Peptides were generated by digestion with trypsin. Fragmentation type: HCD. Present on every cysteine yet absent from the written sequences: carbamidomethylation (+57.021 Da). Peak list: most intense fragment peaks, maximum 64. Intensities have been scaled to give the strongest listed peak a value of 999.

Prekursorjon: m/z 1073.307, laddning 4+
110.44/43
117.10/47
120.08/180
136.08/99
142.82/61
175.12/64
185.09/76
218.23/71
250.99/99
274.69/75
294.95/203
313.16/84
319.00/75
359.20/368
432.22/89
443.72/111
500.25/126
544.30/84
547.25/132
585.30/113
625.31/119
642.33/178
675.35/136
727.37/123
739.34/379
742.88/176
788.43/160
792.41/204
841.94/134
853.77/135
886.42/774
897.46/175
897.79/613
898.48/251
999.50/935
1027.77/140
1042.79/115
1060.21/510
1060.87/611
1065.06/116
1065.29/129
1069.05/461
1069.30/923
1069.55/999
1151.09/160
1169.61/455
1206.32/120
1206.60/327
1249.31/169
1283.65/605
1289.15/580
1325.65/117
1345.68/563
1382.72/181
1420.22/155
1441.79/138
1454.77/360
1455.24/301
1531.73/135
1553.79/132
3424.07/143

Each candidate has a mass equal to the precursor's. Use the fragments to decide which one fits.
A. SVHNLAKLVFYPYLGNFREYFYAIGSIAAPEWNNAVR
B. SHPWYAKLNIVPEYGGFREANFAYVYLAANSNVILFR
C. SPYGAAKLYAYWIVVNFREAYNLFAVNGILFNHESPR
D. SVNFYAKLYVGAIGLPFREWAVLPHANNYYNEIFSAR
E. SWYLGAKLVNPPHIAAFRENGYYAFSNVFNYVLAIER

SPYGAAKLYAYWIVVNFREAYNLFAVNGILFNHESPR, candidate C. Matched b and y ion counts: 2 for A, 2 for B, 27 for C, 3 for D and 1 for E.

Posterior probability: 0.99
Annotated peaks: 175.12 = y1; 359.20 = y3; 625.31 = y5; 313.16 = y5 2+; 739.34 = y6; 886.42 = y7; 443.72 = y7 2+; 999.50 = y8; 500.25 = y8 2+; 1169.61 = y10; 585.30 = y10 2+; 1283.65 = y11; 642.33 = y11 2+; 1382.72 = y12; 727.37 = y13 2+; 185.09 = b2; 547.25 = b6; 675.35 = b7; 788.43 = b8; 742.88 = b13 2+; 792.41 = b14 2+; 841.94 = b15 2+; 1289.15 = b22 2+; 1345.68 = b23 2+; 897.46 = b23 3+; 1454.77 = b25 2+; 1060.21 = b28 3+; 1069.05 = parent-NH3 4+; 432.22 = int FAVN; 120.08 = immonium F; 136.08 = immonium Y; 1069.30 = parent-NH3 4+ M+1; 1069.55 = parent-NH3 4+ M+2